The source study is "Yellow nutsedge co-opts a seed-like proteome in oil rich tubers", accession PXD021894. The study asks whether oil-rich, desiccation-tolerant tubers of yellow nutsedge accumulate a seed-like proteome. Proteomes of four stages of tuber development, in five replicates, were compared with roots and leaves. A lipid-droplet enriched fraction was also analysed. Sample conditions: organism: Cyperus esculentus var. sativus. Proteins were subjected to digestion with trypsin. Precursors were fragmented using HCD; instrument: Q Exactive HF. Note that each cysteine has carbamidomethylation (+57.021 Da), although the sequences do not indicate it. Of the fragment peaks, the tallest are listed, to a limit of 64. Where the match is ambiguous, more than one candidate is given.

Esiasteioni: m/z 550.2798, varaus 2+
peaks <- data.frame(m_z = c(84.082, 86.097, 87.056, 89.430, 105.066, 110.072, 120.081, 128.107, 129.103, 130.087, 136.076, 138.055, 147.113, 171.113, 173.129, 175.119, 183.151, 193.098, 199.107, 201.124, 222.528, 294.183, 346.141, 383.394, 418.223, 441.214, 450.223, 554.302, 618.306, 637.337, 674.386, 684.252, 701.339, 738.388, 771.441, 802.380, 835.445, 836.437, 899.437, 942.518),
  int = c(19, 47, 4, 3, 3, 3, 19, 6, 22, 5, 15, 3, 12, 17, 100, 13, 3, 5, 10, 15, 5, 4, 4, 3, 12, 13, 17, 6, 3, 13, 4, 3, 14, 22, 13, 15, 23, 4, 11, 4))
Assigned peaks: 84.08 imm K-NH3 | 86.10 imm L/I | 120.08 imm F | 129.10 y1-H2O+ | 130.09 y1-NH3+ | 147.11 y1+ | 171.11 int(PT-CO) | 173.13 a2+ | 199.11 int(PT) | 201.12 b2+ | 294.18 y2+ | 346.14 int(PTM[Oxidation]) | 418.22 y7-CH4SO++ | 441.21 y7-H2O++ | 450.22 y7++ | 554.30 y4+ | 637.34 y5-CH4SO+ | 701.34 y5+ | 738.39 y6-CH4SO+ | 802.38 y6+ | 835.45 y7-CH4SO+ | 899.44 y7+
Assignment: SIPTM[Oxidation]M[Oxidation]IFK, near certain, 99%
PTMs: oxidation on M5 and oxidation on M6; Elemental formula: C49H82N10O14S2; Precursor error: -0.3 ppm; Explained intensity: 81%; Bond coverage: 6 of 8